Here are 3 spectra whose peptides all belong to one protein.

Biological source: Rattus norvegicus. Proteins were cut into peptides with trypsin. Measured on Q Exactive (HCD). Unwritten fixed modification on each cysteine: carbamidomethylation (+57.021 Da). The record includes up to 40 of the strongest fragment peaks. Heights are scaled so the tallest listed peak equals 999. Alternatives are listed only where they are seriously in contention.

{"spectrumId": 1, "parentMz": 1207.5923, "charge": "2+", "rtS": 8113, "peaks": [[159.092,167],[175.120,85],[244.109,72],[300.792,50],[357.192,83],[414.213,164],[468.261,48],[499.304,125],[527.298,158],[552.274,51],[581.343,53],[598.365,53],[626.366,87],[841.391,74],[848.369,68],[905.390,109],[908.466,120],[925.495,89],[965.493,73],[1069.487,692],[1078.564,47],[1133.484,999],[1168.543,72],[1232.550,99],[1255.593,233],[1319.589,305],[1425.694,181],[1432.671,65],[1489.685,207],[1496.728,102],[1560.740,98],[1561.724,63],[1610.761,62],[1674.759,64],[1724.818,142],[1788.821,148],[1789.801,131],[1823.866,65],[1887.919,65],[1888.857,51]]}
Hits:
1) GLWGLVNNAGISVPMGPNEWM[+15.9949]R: 98%
Peak annotations: y1 (175.12), y6 (848.37), y7 (905.39), y9 (1133.48), y10 (1232.55), y11 (1319.59), y12 (1432.67), y13 (1489.69), y14 (1560.74), y15 (1674.76), y16 (1788.82), y17 (1887.92), b3 (357.19), b4 (414.21), b5 (527.30), b6 (626.37), b9 (925.50), y7-CH4SO (841.39), y9-CH4SO (1069.49), y11-CH4SO (1255.59), y13-CH4SO (1425.69), y14-CH4SO (1496.73), y16-CH4SO (1724.82), b9-NH3 (908.47), b10-NH3 (965.49), b11-NH3 (1078.56), a5 (499.30), int WG (244.11), W immonium (159.09)

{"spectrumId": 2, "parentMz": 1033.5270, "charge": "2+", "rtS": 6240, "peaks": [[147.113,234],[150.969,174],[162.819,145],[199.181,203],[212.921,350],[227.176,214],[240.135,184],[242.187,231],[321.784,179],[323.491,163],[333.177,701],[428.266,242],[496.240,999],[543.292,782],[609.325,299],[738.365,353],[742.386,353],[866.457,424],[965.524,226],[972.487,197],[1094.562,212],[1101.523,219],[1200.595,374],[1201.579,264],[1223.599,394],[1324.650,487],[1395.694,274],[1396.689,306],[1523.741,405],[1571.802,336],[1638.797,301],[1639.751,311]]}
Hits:
1) KLWDQATEEVKEIYGEK: 99%
Peak annotations: y1 (147.11), y3 (333.18), y4 (496.24), y5 (609.33), y6 (738.37), y7 (866.46), y8 (965.52), y9 (1094.56), y10 (1223.60), y11 (1324.65), y12 (1395.69), y13 (1523.74), y14 (1638.80), b2 (242.19), b3 (428.27), b4 (543.29), b6 (742.39), b8 (972.49), b9 (1101.52), b10 (1200.60), y12 13C (1396.69)

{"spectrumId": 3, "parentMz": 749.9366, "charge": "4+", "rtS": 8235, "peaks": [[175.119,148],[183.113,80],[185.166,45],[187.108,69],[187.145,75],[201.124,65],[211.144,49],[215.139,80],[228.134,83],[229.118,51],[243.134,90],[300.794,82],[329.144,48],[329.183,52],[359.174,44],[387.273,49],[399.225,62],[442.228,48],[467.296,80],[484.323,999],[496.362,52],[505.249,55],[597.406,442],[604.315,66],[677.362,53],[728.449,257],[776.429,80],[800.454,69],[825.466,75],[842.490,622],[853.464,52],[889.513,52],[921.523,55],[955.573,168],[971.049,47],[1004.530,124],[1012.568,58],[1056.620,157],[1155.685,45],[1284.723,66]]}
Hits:
1) KKDFASVLDVNLLGVIEVTLNMLPLVR: 99%
Peak annotations: y1 (175.12), y3 (387.27), y4 (484.32), y5 (597.41), y6 (728.45), y7 (842.49), y8 (955.57), y9 (1056.62), y10 (1155.69), y11 (1284.72), b6 (677.36), b7 (776.43), b8 (889.51), b9 (1004.53), b15^2+ (800.45), b17^2+ (921.52), b18^2+ (971.05), y4-NH3 (467.30), y7-NH3 (825.47), b19-H2O^2+ (1012.57), int VT-H2O (183.11), int SV (187.11), int TL-CO (187.15), int VT (201.12), int LP (211.14), int TL (215.14), int NL (228.13), int LD (229.12), int IE (243.13), int DVN (329.14), int TLN (329.18), int LNM (359.17), int GVIE (399.23), int LDVN (442.23)

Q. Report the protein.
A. Retinol dehydrogenase 7 (Rdh7, P55006).

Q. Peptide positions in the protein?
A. GLWGLVNNAGISVPMGPNEWMR (105-126), KKDFASVLDVNLLGVIEVTLNMLPLVR (127-153), KLWDQATEEVKEIYGEK (225-241).

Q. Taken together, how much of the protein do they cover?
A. The coverage comes to 66 of 317 residues, or 21%.